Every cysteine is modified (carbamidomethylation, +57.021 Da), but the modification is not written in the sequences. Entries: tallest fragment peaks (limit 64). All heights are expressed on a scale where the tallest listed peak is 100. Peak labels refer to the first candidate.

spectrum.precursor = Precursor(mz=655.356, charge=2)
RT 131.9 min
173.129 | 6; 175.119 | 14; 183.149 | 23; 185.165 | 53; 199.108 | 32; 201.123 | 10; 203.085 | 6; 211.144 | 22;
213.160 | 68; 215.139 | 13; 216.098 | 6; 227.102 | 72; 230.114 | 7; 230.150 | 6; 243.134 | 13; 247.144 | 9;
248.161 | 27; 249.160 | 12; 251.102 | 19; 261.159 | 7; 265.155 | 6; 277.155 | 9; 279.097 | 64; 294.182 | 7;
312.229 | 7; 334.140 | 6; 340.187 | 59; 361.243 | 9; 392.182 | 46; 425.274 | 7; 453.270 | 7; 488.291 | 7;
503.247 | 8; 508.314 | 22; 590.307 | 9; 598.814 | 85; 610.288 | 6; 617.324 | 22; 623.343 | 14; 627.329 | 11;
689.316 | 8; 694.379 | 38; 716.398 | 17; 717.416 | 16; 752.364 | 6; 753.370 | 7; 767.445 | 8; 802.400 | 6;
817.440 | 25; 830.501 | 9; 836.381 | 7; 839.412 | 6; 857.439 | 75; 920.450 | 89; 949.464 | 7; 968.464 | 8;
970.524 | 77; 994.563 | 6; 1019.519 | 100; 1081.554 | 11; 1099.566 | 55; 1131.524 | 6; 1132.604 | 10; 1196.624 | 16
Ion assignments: 248.161 (y2 +TK), 361.243 (y3 +L), 508.314 (y4 +F), 623.343 (y5 +D), 694.379 (y6 +A), 857.439 (y7 +Y), 970.524 (y8 +L), 1099.566 (y9 +E), 1196.624 (y10 +P), 598.814 (y10++), 211.144 (b2 +LP), 340.187 (b3 +E), 453.270 (b4 +L), 802.400 (b7 +YAD), 949.464 (b8 +F), 230.150 (y2-H2O), 1081.554 (y9-H2O), 590.307 (y10-NH3++), 183.149 (a2), 425.274 (a4), 334.140 (int ADF), 503.247 (int PELY), 689.316 (int PELYAD)
Best hit: LPELYADFLTK (almost certain, 99%)
PTMs: none | Calculated mass: 1308.6966 Da | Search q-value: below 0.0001 | Protein: Uncharacterized protein aq_372 (aq_372, O66695) | Location: 50-60

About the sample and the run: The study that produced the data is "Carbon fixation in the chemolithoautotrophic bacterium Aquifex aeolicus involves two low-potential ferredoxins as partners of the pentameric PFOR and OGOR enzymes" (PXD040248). Material from Aquifex aeolicus was analysed. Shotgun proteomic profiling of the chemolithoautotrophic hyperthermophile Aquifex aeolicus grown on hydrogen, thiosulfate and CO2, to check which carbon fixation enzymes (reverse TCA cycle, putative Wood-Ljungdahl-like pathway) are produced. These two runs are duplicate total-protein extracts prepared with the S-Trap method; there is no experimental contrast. The sample: strain: VF5; material: cells; medium: SME mineral medium with thiosulfate under H2/CO2; time: late exponential phase; extract: total protein extract (5% SDS), S-Trap digestion. The protease here was trypsin. Acquisition: HCD on Q Exactive.